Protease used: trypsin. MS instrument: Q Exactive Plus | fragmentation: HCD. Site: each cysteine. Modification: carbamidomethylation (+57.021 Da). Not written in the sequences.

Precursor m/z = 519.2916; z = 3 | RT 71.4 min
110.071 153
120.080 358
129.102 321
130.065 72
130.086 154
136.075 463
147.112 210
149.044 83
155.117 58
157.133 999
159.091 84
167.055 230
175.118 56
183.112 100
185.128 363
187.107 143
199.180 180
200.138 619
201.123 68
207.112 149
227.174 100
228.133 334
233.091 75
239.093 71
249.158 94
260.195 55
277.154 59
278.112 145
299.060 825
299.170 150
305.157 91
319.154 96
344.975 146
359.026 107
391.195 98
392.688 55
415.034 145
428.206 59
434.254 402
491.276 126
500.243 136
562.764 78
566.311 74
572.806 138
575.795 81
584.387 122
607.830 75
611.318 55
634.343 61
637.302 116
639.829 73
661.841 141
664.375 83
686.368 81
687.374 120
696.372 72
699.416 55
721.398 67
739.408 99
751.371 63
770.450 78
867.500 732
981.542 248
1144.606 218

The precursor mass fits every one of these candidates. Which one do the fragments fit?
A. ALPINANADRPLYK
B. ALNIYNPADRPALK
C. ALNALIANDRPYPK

Answer: B, ALNIYNPADRPALK. Matching the b and y ions to the spectrum gives 3 for A, 14 for B and 4 for C.

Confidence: 99%
Peak annotations:
y1-H2O	129.102
y1-NH3	130.086
immonium Y	136.075
y1	147.112
a2	157.133
b2	185.128
internal-LN-CO	200.138
internal-LN	228.133
internal-IY-CO	249.158
y2	260.195
internal-IY	277.154
internal-YN	278.112
b3	299.170
internal-NIY	391.195
y8(2+)	434.254
y9(2+)	491.276
y10(2+)	572.806
y5	584.387
b12-H2O(2+)	639.829
y12(2+)	686.368
b13-H2O(2+)	696.372
y6	699.416
y7	770.450
y8	867.500
y9	981.542
y10	1144.606